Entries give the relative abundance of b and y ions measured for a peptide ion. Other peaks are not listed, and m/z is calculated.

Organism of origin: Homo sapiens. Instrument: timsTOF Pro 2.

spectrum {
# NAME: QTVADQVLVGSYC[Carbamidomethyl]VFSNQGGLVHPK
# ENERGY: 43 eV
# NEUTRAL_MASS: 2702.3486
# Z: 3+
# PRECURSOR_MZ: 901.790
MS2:
244.166:39.5 (y2)
381.224:35.5 (y3)
400.219:46.9 (b4)
475.264:59.7 (y9++)
480.293:21.9 (y4)
515.246:28.1 (b5)
593.377:34.6 (y5)
641.849:71.9 (y12++)
643.305:54.8 (b6)
650.398:25.0 (y6)
707.420:45.2 (y7)
742.373:39.9 (b7)
803.396:38.2 (y14++)
835.478:36.4 (y8)
846.912:33.3 (y15++)
855.457:37.7 (b8)
875.422:26.8 (y16++)
924.957:49.1 (y17++)
949.521:9.6 (y9)
954.525:22.4 (b9)
981.499:100.0 (y18++)
1011.547:12.3 (b10)
1031.033:32.0 (y19++)
1036.553:23.7 (y10)
1152.576:48.2 (y21++)
1183.622:22.8 (y11)
1188.094:34.6 (y22++)
1237.628:25.9 (y23++)
1261.642:34.2 (b12)
1282.690:14.9 (y12)
1421.673:23.2 (b13)
1442.721:7.9 (y13)
1692.816:14.5 (y15)
}

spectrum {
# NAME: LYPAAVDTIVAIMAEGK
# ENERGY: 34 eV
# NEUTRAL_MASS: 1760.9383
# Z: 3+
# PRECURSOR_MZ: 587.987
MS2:
277.155:96.7 (b2)
333.177:71.1 (y3)
404.214:100.0 (y4)
535.254:88.9 (y5)
648.339:77.8 (y6)
719.376:66.7 (y7)
730.377:37.8 (b7)
743.403:94.4 (y15++)
818.444:93.3 (y8)
}

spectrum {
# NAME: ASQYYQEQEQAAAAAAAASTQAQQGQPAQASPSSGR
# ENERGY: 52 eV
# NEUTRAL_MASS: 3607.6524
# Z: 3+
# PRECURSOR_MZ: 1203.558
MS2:
503.257:92.4 (y5)
590.289:77.1 (y6)
613.262:75.2 (b5)
635.810:20.0 (y13++)
661.326:40.0 (y7)
741.320:64.8 (b6)
789.385:60.0 (y8)
860.422:41.0 (y9)
870.363:24.8 (b7)
928.946:100.0 (y19++)
957.475:36.2 (y10)
964.464:59.0 (y20++)
998.421:85.7 (b8)
999.983:83.8 (y21++)
1085.533:43.8 (y11)
1142.555:71.4 (y12)
1270.613:69.5 (y13)
1397.597:50.5 (b12)
1469.709:21.9 (y15)
}

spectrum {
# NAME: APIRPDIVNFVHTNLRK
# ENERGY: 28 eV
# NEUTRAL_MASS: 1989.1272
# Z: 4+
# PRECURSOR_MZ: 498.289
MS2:
303.214:51.4 (y2)
325.685:38.7 (b6++)
507.796:6.3 (y8++)
530.341:45.8 (y4)
564.817:100.0 (y9++)
614.352:48.6 (y10++)
631.389:36.6 (y5)
650.362:67.6 (b6)
763.446:36.6 (b7)
768.448:69.7 (y6)
867.516:64.8 (y7)
1014.584:35.2 (y8)
}

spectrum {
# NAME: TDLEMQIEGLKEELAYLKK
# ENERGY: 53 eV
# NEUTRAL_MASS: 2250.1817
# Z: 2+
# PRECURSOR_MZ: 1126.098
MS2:
275.208:69.2 (y2)
388.292:49.2 (y3)
459.209:63.3 (b4)
590.249:65.0 (b5)
622.392:48.3 (y5)
831.392:53.3 (b7)
864.519:100.0 (y7)
960.434:74.2 (b8)
993.562:30.8 (y8)
1130.540:48.3 (b10)
1291.762:32.5 (y11)
}

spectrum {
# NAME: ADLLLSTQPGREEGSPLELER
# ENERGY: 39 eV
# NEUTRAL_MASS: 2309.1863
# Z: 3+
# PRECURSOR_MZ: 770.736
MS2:
300.155:26.2 (b3)
378.716:3.4 (y6++)
413.239:32.3 (b4)
417.246:22.6 (y3)
422.232:23.5 (y7++)
526.324:14.8 (b5)
546.288:15.3 (y4)
613.356:14.4 (b6)
657.836:20.8 (y11++)
659.372:8.2 (y5)
686.347:18.5 (y12++)
705.865:10.0 (b13++)
714.403:8.7 (b7)
734.873:45.5 (y13++)
756.425:13.4 (y6)
798.902:24.4 (y14++)
842.462:7.1 (b8)
843.457:7.1 (y7)
849.426:43.5 (y15++)
882.960:1.6 (b17++)
892.942:100.0 (y16++)
900.479:18.7 (y8)
947.481:8.4 (b18++)
949.484:89.5 (y17++)
1006.026:48.1 (y18++)
1062.568:14.3 (y19++)
1120.082:13.2 (y20++)
1152.637:6.8 (b11)
1158.564:6.8 (y10)
}

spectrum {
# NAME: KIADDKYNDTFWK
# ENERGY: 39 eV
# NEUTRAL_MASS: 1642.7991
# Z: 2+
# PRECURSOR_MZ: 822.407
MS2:
428.250:67.8 (b4)
543.277:100.0 (b5)
581.308:60.9 (y4)
671.372:56.3 (b6)
973.441:33.3 (y7)
1402.627:55.2 (y11)
}

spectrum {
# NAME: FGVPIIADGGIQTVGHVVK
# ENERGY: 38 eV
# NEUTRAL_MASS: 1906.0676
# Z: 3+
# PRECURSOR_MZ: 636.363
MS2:
246.181:68.6 (y2)
304.166:48.8 (b3)
482.309:57.9 (y4)
490.798:60.4 (y9++)
539.330:59.5 (y5)
627.386:68.6 (b6)
638.398:67.8 (y6)
698.424:100.0 (b7)
739.446:95.8 (y7)
753.936:68.6 (y15++)
802.462:19.0 (y16++)
867.505:47.9 (y8)
927.493:41.3 (b10)
1037.610:53.7 (y10)
1094.632:33.9 (y11)
1209.659:49.6 (y12)
1280.696:43.0 (y13)
1506.864:18.2 (y15)
}

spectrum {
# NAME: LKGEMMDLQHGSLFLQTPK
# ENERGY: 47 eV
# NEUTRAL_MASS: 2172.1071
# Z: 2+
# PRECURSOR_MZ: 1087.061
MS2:
733.424:63.3 (y6)
805.358:100.0 (b7)
918.442:42.8 (b8)
990.562:61.2 (y9)
1127.621:47.9 (y10)
1255.679:26.5 (y11)
}